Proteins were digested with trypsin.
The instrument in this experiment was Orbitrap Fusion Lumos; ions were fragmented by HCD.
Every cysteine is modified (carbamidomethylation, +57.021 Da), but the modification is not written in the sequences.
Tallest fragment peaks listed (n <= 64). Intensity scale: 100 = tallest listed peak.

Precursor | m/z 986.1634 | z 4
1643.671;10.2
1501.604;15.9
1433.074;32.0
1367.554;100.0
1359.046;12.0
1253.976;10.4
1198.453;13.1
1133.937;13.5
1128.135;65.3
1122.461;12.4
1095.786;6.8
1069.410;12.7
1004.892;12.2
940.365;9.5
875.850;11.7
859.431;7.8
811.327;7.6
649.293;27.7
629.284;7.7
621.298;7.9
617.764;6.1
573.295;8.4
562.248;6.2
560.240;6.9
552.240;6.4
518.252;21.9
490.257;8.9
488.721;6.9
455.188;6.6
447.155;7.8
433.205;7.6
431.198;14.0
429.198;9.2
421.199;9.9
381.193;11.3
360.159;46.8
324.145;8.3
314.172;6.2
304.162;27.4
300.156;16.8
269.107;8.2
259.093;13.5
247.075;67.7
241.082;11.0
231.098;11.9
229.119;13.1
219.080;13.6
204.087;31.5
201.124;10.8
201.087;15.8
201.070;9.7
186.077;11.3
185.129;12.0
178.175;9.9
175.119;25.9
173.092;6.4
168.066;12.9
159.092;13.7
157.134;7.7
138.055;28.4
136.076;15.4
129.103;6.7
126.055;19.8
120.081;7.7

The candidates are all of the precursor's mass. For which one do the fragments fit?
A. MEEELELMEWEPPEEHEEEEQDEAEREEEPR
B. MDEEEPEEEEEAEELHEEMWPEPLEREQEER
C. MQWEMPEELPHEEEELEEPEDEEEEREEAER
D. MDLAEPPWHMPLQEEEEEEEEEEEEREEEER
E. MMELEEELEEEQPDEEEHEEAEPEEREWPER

Answer: D

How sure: 0.99
Ion assignments:
| m/z | ion |
|---|---|
| 157.134 | internal-LA-CO |
| 159.092 | imm W |
| 173.092 | internal-AE-CO |
| 175.119 | y1 |
| 185.129 | internal-LA |
| 201.087 | internal-AE |
| 201.124 | internal-DL-CO |
| 219.080 | a2 |
| 229.119 | internal-DL |
| 231.098 | internal-EE-CO |
| 241.082 | internal-EE-H2O |
| 247.075 | b2 |
| 259.093 | internal-EE |
| 269.107 | internal-HM |
| 300.156 | internal-DLA |
| 304.162 | y2 |
| 314.172 | internal-LAE |
| 324.145 | internal-WH |
| 360.159 | b3 |
| 381.193 | internal-PPW |
| 421.199 | internal-PWH |
| 429.198 | internal-DLAE |
| 431.198 | b4 |
| 433.205 | y3 |
| 455.188 | y10+++ |
| 488.721 | y7++ |
| 518.252 | internal-PPWH |
| 552.240 | internal-PWHM |
| 560.240 | b5 |
| 562.248 | y4 |
| 617.764 | y9++ |
| 649.293 | internal-PPWHM |
| 811.327 | y12++ |
| 875.850 | y13++ |
| 940.365 | y14++ |
| 1004.892 | y15++ |
| 1069.410 | y16++ |
| 1095.786 | y25+++ |
| 1128.135 | y26+++ |
| 1133.937 | y17++ |
| 1198.453 | y18++ |
| 1253.976 | y19-NH3++ |
| 1359.046 | y21-NH3++ |
| 1367.554 | y21++ |
| 1433.074 | y22++ |
| 1501.604 | y23++ |